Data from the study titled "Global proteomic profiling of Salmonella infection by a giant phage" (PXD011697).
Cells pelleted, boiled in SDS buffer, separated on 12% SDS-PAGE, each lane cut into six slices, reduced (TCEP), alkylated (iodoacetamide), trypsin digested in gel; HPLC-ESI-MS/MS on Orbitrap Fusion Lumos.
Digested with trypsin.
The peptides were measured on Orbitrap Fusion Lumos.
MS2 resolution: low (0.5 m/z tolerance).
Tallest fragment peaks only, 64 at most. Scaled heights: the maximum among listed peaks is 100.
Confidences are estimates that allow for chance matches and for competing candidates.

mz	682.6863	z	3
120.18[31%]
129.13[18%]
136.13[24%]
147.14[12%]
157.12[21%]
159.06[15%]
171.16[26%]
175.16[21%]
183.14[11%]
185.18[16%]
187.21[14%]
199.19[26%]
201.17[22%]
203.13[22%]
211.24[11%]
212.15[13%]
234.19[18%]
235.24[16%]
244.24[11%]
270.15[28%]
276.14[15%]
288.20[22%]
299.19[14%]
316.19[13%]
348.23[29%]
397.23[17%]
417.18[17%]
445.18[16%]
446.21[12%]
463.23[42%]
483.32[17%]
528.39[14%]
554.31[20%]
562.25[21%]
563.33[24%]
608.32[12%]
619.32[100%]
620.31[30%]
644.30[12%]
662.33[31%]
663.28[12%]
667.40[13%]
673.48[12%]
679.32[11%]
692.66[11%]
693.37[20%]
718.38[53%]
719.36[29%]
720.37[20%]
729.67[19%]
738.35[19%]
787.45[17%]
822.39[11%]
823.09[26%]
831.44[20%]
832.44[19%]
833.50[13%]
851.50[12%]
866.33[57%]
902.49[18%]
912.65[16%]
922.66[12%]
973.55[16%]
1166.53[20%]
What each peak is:
147.14,y1
348.23,y4
463.23,y5
562.25,y6
619.32,y7
718.38,y8
831.44,y9
902.49,y10
973.55,y11
693.37,y16²⁺
288.20,b3
563.33,b5
662.33,b6
608.32,b13²⁺
129.13,y1-H2O
445.18,y5-H2O
270.15,b3-H2O
417.18,b4-H2O
528.39,b11-H2O²⁺
159.06,a2
187.21,b2 or y2-NH3
644.30,b6-H2O or y15²⁺
120.18,imm F
620.31,y7+i
663.28,b6+i
719.36,y8+i
Suggested sequence: DATFQVPGGSIAALVGVN(deam)GSGK (98%)
Modified residues: deamidation on N18; Formula: C89H144N24O31; Theoretical neutral mass: 2045.0429 Da; Mass error: -2.9 ppm; Explained intensity: 49%; Order taken from the database: D1-T3, F4-Q5, P7-I11, G19-G21